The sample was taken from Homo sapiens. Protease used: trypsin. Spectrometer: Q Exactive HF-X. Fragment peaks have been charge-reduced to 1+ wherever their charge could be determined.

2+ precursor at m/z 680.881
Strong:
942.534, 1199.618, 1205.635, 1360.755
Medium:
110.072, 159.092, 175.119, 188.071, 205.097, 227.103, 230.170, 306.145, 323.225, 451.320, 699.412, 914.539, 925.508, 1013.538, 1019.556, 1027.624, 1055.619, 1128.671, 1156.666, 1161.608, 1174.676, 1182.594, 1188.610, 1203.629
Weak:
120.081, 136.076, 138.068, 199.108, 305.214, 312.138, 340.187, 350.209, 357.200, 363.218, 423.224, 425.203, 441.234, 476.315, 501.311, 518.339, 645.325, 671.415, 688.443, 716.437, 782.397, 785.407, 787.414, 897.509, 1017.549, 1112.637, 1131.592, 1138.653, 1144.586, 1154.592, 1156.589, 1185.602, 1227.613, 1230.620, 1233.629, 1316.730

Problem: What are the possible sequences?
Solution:
  [TMTpro]-GRPTPEITW	99%

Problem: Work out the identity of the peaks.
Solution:
ion	m/z
Imm-W	159.09
y1	205.10
tag ion	305.21
y2	306.15
int PEI	340.19
b4-NH3²⁺	350.21
int PTPE	425.20
int TPEI	441.23
b2-NH3	501.31
b2	518.34
y5	645.33
a4	688.44
b4-NH3	699.41
b4	716.44
a6	914.54
b6-NH3	925.51
b6	942.53
a7	1027.62
b7	1055.62
a8	1128.67
b8-H2O	1138.65
b8	1156.67
parent	1360.76